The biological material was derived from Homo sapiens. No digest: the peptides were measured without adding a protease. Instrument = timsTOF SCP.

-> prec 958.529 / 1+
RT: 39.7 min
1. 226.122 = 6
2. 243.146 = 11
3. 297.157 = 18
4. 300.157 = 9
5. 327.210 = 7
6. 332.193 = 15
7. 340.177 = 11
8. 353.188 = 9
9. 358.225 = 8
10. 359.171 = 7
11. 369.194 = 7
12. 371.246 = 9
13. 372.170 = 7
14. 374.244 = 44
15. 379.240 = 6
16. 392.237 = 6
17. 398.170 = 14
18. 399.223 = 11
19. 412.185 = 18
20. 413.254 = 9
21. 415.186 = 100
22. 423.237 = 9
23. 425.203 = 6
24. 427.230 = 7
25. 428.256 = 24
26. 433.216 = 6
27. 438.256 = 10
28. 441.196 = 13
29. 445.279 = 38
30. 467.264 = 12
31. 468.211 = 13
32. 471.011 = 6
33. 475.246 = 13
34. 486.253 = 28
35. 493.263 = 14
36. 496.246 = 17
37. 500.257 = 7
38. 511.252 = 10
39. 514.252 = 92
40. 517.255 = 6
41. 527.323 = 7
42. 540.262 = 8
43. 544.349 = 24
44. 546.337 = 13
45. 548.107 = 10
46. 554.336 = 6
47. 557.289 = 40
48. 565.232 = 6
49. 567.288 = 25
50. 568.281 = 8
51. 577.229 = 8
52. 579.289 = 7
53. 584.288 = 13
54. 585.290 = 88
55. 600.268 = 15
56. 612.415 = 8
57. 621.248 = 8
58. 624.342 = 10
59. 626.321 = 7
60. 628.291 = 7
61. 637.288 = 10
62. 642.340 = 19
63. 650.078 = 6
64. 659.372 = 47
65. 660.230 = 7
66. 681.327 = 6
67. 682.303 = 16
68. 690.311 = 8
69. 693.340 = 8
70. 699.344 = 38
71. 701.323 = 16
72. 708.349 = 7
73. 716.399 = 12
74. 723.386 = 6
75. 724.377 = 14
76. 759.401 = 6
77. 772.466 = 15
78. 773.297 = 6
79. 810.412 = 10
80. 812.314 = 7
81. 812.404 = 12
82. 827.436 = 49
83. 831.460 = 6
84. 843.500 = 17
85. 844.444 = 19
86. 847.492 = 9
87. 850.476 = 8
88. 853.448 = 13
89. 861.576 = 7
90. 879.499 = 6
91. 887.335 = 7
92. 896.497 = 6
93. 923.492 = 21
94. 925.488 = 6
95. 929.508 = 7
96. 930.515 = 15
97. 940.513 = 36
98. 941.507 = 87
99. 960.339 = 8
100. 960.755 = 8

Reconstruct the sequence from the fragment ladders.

From precursor m/z 958.529 and charge 1+, the neutral mass comes to 957.522 Da.

Beginning at water plus a proton (19.018), read the y ions from the C-terminus:
y ion 374.244: +355.226 = residues left unassigned
y ion 445.279: +71.035 = A
y ion 544.349: +99.070 = V
y ion 659.372: +115.023 = D
y ion 772.466: +113.094 = L/I
y ion 843.500: +71.034 = A
The gap from the last y ion to the whole peptide (MH+) is 115.03, which corresponds to D

b-ion ladder, read starting at the N-terminus, from a single proton (1.007):
b ion 300.157: +299.150 = maybe L/I + W; order not shown
b ion 415.186: +115.029 = D
b ion 514.252: +99.066 = V
b ion 585.290: +71.038 = A
b ion 699.344: +114.054 = N
b ion 827.436: +128.092 = K
From: last b ion; to: whole peptide (MH+ - H2O); difference: 113.08 = L/I

The assignment is DALDVANKI, and calculation gives its mass as 957.513 Da. Note that the steps do not separate L from I.

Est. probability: 99%
Interpreted peaks: 243.146 (NK internal); 300.157 (b3+); 374.244 (y3+); 399.223 (ALDV internal); 413.254 (VANK internal); 415.186 (b4+); 428.256 (y4-NH3+); 445.279 (y4+); 486.253 (a5+); 496.246 (b5-H2O+); 514.252 (b5+); 527.323 (y5-NH3+); 544.349 (y5+); 557.289 (a6+); 567.288 (b6-H2O+); 585.290 (b6+); 642.340 (y6-NH3+); 659.372 (y6+); 681.327 (b7-H2O+); 682.303 (b7-NH3+); 699.344 (b7+); 772.466 (y7+); 810.412 (b8-NH3+); 827.436 (b8+); 843.500 (y8+); 940.513 (parent-H2O+); 941.507 (parent-NH3+)